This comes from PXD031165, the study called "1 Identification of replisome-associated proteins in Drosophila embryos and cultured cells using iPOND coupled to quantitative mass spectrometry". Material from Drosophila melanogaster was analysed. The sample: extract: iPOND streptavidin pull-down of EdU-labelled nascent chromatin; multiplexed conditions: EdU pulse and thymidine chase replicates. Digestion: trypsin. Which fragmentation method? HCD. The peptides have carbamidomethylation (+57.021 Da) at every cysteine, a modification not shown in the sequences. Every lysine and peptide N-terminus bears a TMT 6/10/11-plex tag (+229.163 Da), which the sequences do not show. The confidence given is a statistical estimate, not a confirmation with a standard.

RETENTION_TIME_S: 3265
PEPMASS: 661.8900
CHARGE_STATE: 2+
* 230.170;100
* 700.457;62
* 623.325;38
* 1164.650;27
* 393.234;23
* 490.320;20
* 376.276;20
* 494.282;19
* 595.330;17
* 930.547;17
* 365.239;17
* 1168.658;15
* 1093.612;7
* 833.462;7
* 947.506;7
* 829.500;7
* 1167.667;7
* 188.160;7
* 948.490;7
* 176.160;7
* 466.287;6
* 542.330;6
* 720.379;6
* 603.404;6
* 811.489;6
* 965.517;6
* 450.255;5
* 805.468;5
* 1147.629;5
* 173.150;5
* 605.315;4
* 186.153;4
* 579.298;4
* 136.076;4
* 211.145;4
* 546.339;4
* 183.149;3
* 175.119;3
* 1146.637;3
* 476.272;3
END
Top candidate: YTEPLNK
Confidence: high
Monoisotopic mass: 1321.7647 Da
Error: +0.5 ppm
Share of listed intensity explained: 77%
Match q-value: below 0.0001
Protein match: Malic enzyme (Men-b, E1JIZ4)
Protein's organism: Drosophila melanogaster
Measured neutral mass: 1321.765 Da
Stretches of unproven order: none
Peak annotations:
136.076 → Y immonium
183.149 → internal PL-CO
211.145 → internal PL
230.170 → intact tag
365.239 → a1
376.276 → y1
393.234 → b1
466.287 → a2
476.272 → b2-H2O
490.320 → y2
494.282 → b2
595.330 → a3
603.404 → y3
605.315 → b3-H2O
623.325 → b3
700.457 → y4
720.379 → b4
805.468 → a5
811.489 → y5-H2O
829.500 → y5
833.462 → b5
930.547 → y6
947.506 → b6